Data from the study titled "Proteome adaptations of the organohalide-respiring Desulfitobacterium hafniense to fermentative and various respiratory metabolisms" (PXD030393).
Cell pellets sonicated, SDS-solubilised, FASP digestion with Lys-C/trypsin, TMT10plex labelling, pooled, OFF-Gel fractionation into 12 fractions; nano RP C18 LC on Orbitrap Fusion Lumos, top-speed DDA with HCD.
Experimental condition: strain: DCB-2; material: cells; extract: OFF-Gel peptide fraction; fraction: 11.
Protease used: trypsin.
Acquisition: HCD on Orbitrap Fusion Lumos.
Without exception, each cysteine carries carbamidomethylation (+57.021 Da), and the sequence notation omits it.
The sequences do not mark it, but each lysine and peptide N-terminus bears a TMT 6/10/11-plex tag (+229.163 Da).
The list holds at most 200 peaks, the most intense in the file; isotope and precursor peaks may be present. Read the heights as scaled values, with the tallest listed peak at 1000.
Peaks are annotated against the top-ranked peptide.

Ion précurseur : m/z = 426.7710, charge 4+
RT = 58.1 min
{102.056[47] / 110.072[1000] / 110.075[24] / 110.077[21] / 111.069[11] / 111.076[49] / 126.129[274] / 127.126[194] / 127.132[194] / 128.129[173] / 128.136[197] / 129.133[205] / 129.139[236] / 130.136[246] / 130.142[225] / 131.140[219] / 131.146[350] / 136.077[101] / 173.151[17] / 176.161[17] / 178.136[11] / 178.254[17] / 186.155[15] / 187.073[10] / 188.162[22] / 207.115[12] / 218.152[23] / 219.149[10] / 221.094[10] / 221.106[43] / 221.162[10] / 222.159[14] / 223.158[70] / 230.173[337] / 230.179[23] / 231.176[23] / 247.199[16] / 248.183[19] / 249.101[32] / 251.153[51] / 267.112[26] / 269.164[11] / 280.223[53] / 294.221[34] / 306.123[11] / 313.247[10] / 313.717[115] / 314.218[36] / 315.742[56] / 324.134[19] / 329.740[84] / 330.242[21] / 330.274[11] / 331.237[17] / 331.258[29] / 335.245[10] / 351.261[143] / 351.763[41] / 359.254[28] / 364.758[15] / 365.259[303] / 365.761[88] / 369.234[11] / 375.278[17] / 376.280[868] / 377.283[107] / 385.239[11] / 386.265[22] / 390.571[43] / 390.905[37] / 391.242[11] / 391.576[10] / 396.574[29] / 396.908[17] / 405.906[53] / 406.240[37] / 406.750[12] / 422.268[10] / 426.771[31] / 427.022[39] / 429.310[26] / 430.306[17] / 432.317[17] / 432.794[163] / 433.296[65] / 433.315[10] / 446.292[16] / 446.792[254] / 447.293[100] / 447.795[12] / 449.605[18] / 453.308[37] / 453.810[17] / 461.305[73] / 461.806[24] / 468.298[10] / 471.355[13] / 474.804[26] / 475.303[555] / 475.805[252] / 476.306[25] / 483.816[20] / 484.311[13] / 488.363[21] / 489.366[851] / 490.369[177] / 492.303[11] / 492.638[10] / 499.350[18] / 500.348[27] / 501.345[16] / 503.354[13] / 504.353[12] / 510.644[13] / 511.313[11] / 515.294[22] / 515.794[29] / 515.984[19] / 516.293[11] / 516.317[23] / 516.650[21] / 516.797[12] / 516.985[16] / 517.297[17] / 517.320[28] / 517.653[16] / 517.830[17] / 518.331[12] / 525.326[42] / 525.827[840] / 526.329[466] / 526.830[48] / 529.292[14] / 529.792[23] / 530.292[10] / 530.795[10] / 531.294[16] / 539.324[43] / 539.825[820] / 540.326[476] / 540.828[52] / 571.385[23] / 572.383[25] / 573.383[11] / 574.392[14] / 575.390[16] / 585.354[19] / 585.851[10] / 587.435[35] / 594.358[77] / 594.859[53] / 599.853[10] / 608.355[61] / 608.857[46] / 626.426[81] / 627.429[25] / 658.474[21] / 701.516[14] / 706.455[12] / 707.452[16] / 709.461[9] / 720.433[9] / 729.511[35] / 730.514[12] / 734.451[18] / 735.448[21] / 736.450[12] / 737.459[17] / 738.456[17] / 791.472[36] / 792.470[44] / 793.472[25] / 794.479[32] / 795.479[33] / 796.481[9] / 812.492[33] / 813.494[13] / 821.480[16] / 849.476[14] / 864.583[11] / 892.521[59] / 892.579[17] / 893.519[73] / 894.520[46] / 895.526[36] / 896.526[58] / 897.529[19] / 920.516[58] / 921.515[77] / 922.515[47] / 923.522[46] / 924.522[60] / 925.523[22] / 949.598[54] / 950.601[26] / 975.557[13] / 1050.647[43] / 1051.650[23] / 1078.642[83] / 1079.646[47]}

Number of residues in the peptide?
9 residues long.

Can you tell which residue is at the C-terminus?
Lysine, symbol K.

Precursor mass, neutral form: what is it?
1703.055 Da [(m/z − 1.00728) × 4].

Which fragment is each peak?
376.280 y1 +K | 489.366 y2 +L | 626.426 y3 +H | 313.717 y3^2+ | 812.492 y5 +GE | 406.750 y5^2+ | 975.557 y6 +Y | 587.435 b1 +K | 294.221 b1^2+ | 658.474 b2 +A | 329.740 b2^2+ | 729.511 b3 +A | 365.259 b3^2+ | 892.579 b4 +Y | 446.792 b4^2+ | 949.598 b5 +G | 475.303 b5^2+ | 1078.642 b6 +E | 539.825 b6^2+ | 608.355 b7^2+ +H | 405.906 b7^3+ | 359.254 y1-NH3 | 471.355 y2-H2O | 737.459 y4-H2O | 369.234 y4-H2O^2+ | 794.479 y5-H2O | 701.516 a3 | 864.583 a4 | 1050.647 a6 | 422.268 parent-H2O^4+ | 426.771 parent^4+ | 187.073 internal GE | 221.094 internal YG | 223.158 internal HL-CO | 249.101 internal EH-H2O | 251.153 internal HL | 267.112 internal EH | 306.123 internal GEH-H2O | 324.134 internal GEH | 102.056 imm E | 110.072 imm H | 136.077 imm Y | 230.173 whole tag | 126.129 reporter ion | 127.126 reporter ion | 127.132 reporter ion | 128.129 reporter ion | 128.136 reporter ion | 129.133 reporter ion | 129.139 reporter ion | 130.136 reporter ion | 130.142 reporter ion | 131.140 reporter ion | 131.146 reporter ion | 231.176 whole tag 13C | 314.218 y3^2+ 13C | 330.242 b2^2+ 13C | 365.761 b3^2+ 13C | 377.283 y1 13C | 406.240 b7^3+ 13C | 427.022 parent^4+ 13C | 447.293 b4^2+ 13C | 447.795 b4^2+ 13C2 | 475.805 b5^2+ 13C | 476.306 b5^2+ 13C2 | 490.369 y2 13C | 540.326 b6^2+ 13C | 540.828 b6^2+ 13C2 | 608.857 b7^2+ 13C | 627.429 y3 13C | 730.514 b3 13C | 795.479 y5-H2O 13C | 796.481 y5-H2O 13C2 | 813.494 y5 13C | 950.601 b5 13C | 1051.650 a6 13C | 1079.646 b6 13C

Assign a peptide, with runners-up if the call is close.
KAAYGEHLK
Conf.: near certain
Other contenders: none in contention

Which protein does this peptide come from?
Glucose-1-phosphate thymidylyltransferase (Dhaf_4472, B8FWH6), residues 275 to 283.

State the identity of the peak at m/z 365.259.
That peak, m/z 365.259, is b3^2+: the first 3 residues (KAA), charge 2+.

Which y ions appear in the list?
y1, y2, y3, y5 and y6.

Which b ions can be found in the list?
b1, b2, b3, b4, b5, b6 and b7.